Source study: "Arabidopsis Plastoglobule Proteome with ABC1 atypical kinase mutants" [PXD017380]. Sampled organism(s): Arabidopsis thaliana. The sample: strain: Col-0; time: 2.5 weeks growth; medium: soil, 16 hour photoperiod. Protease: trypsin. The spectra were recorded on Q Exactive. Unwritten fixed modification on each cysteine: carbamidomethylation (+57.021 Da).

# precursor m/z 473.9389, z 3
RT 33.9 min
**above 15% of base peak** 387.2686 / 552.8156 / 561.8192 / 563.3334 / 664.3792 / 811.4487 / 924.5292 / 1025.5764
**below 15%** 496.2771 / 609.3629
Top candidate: SPLPTLFTYRPK [high]
Mods: none; Calculated monoisotopic mass: 1418.7922 Da; Backbone bonds with an ion: 6 of 11; Measured neutral mass: 1418.795 Da
Fragment matches:
* 496.28 = b5
* 552.82 = y9-H2O 2+
* 561.82 = y9 2+
* 563.33 = y4
* 609.36 = b6
* 664.38 = y5
* 811.45 = y6
* 924.53 = y7
* 1025.58 = y8